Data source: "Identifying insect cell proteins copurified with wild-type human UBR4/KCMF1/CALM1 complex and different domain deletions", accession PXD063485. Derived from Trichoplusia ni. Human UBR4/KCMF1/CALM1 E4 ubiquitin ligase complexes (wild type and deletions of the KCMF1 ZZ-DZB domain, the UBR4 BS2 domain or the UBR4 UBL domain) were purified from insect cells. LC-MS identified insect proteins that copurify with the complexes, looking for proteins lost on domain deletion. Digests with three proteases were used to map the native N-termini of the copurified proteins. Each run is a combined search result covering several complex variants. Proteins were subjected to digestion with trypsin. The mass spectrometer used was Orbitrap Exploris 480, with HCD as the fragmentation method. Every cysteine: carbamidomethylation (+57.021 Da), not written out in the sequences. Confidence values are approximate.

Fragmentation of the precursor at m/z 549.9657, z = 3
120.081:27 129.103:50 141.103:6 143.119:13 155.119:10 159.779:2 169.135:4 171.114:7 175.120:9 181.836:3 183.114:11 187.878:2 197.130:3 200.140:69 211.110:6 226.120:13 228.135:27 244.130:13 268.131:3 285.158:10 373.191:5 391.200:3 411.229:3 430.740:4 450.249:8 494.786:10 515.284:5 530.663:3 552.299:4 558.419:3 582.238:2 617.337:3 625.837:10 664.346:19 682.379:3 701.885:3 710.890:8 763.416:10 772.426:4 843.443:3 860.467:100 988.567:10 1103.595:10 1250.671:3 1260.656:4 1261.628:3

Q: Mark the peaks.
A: y1 +R (175.120) | y3 +FQ (450.249) | y5 +DV (664.346) | y6 +V (763.416) | y7 +P (860.467) | y7++ (430.740) | y8 +K (988.567) | y8++ (494.786) | y9 +D (1103.595) | y9++ (552.299) | y10 +F (1250.671) | y10++ (625.837) | y11++ +I (682.379) | y12++ +G (710.890) | b2 +NL (228.135) | b3 +G (285.158) | y7-NH3 (843.443) | y12-H2O++ (701.885) | b2-NH3 (211.110) | b3-NH3 (268.131) | a2 (200.140) | int(LG-CO) (143.119) | int(PV-CO) (169.135) | int(LG) (171.114) | int(PV) (197.130) | int(DK) (244.130) | int(FDK) (391.200) | int(PVDV) (411.229) | immonium F (120.081)

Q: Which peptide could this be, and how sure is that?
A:
  NLGIFDKPVDVFQR, secure, 99%

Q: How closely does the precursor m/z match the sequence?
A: The m/z calculates to 549.9666, so the error is -1.7 ppm.

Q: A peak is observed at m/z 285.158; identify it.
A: The ion b3 gives the peak at m/z 285.158; it corresponds to the first 3 residues (NLG), charge 1+.